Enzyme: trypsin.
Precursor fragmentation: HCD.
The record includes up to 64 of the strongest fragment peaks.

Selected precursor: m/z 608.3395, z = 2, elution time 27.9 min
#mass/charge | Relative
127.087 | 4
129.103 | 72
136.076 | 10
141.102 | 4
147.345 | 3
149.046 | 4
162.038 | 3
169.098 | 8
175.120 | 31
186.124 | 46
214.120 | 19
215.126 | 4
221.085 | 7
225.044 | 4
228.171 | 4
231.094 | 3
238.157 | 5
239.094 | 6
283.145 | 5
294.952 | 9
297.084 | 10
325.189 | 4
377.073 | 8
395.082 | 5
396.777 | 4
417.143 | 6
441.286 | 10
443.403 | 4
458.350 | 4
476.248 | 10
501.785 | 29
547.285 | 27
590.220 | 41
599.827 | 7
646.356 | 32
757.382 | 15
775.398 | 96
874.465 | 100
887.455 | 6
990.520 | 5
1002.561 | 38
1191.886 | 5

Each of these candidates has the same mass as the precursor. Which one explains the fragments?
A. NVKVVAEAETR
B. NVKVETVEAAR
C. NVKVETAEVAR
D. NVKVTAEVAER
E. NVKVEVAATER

E
Per candidate, the matched b and y ions number 8 for A, 8 for B, 8 for C, 7 for D and 10 for E.

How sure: 0.99
Peaks accounted for: {"y1": 175.120, "y4": 476.248, "y5": 547.285, "y6": 646.356, "y7": 775.398, "y8": 874.465, "y9": 1002.561, "y9 2+": 501.785, "b2": 214.120, "b4": 441.286, "y7-H2O": 757.382, "b3-NH3": 325.189, "a2": 186.124, "prec-NH3 2+": 599.827, "int(VK)": 228.171}